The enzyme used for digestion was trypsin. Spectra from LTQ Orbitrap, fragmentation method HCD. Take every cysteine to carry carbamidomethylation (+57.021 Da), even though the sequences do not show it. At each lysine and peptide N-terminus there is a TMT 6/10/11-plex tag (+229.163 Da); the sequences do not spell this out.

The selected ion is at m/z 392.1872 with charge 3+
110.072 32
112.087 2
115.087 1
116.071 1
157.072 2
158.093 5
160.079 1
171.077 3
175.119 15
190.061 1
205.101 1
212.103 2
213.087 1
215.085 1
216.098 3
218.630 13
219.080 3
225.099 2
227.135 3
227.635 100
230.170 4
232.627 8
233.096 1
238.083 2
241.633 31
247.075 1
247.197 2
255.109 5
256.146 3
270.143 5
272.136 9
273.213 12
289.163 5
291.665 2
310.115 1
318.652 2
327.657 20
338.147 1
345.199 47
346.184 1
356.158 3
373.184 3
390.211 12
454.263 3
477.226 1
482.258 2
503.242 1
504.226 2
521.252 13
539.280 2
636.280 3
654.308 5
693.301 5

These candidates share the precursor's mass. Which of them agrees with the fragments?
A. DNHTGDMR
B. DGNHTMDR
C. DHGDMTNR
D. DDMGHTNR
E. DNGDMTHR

The answer is DHGDMTNR, option C. Count the b and y ions that match: 2 for A, 2 for B, 13 for C, 4 for D and 2 for E.

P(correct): 99%
Labelled peaks:
* 110.072 = imm(H)
* 112.087 = imm(R-NH3)
* 158.093 = y1-NH3
* 175.119 = y1
* 205.101 = int(MT-CO)
* 215.085 = int(MT-H2O)
* 216.098 = int(TN)
* 219.080 = int(DM-CO)
* 230.170 = tag ion
* 232.627 = b2-H2O++
* 233.096 = int(MT)
* 241.633 = b2++
* 247.075 = int(DM)
* 270.143 = b3++
* 272.136 = y2-NH3
* 289.163 = y2
* 310.115 = int(HGD)
* 318.652 = b4-H2O++
* 327.657 = b4++
* 338.147 = y6-H2O++
* 345.199 = b1
* 373.184 = y3-NH3
* 390.211 = y3
* 454.263 = a2
* 482.258 = b2
* 503.242 = y4-H2O
* 504.226 = y4-NH3
* 521.252 = y4
* 539.280 = b3
* 636.280 = y5
* 654.308 = b4
* 693.301 = y6